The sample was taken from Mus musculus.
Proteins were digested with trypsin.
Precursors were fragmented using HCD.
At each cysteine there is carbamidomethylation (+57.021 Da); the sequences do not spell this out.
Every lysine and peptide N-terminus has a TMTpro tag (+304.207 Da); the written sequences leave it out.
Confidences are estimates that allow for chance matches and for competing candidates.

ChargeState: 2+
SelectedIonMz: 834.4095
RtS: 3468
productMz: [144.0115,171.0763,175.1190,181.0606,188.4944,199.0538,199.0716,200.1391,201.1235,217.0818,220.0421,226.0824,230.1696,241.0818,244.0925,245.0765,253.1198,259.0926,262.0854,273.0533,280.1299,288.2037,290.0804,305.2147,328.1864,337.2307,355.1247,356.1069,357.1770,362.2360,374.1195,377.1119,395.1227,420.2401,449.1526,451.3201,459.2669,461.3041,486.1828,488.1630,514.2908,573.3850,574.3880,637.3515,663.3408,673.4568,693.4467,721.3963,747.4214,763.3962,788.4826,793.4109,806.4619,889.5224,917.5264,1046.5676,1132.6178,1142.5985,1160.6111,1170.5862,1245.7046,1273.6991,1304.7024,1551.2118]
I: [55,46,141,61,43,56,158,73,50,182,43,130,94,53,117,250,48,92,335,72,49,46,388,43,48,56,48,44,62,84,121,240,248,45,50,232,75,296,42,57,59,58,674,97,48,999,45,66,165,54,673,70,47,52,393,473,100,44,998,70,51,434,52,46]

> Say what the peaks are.
673.46 -> b4 | 1160.61 -> b8 | 574.39 -> b3 | 788.48 -> b5 | 1046.57 -> b7 | 1273.70 -> b9 | 917.53 -> b6 | 290.08 -> internal CE | 262.09 -> internal CE-CO | 461.30 -> b2 | 245.08 -> internal DE | 395.12 -> y3 | 377.11 -> y3-H2O | 217.08 -> y2-H2O | 226.08 -> internal EN-H2O | 374.12 -> internal DEE | 244.09 -> internal EN | 1132.62 -> a8 | 259.09 -> internal EE | 362.24 -> b1 | 357.18 -> internal ENI | 488.16 -> internal DEEN | 241.08 -> internal EE-H2O | 1245.70 -> a9 | 328.19 -> internal LVD | 1142.60 -> b8-H2O | 356.11 -> internal DEE-H2O | 305.21 -> whole tag

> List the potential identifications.
GVLVDEENICES - high, 99%

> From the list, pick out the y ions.
y3.

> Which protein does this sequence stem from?
Vacuolar protein sorting-associated protein 41 homolog (Vps41, Q5KU39), residues 781 to 792.

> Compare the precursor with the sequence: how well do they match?
Taking 834.4095 as the calculated m/z, the error equals 0.0 ppm.

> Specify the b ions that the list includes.
b1, b2, b3, b4, b5, b6, b7, b8 and b9.